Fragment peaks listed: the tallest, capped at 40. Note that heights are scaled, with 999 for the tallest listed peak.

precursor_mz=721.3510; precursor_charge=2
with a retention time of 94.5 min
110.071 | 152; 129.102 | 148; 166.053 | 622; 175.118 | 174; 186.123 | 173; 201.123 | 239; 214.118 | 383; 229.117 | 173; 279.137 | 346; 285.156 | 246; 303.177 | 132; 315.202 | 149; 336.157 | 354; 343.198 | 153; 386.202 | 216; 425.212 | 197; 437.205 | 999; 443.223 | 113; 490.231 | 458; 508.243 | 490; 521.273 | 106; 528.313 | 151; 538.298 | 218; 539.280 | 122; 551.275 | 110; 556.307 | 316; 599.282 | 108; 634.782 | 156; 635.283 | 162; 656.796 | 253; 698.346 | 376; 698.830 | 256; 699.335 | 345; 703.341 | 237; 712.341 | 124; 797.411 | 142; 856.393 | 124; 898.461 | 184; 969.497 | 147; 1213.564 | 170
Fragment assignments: 175.118: y1 +R, 551.275: y5, 698.346: y6 +F, 797.411: y7 +V, 898.461: y8 +T, 969.497: y9 +A, 1213.564: y11 +DE, 229.117: b2 +VE, 201.123: a2, 712.341: parent-H2O^2
Putative IDs: {"VEDEATVFSTSTR": "90%"}
Elemental formula: C60H96N16O25; Error: +9.8 ppm; Backbone bonds with an ion: 7 of 12; Residues whose order the peaks leave open: V1-E2, D3-E4, S9-T12

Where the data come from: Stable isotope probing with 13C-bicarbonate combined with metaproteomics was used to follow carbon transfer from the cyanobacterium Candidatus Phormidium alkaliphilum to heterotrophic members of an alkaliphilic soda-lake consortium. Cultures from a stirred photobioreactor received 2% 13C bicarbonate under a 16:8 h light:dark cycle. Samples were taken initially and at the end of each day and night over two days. Experimental condition: organism: cyanobacterial consortium (Candidatus Phormidium alkaliphilum with heterotrophic bacteria); material: cell pellet; treatment: 13C-bicarbonate (2% 13C); setting: stirred photobioreactor, 16:8 h light:dark. The protein sample was treated with trypsin for digestion. MS/MS on Q Exactive, fragmentation by HCD.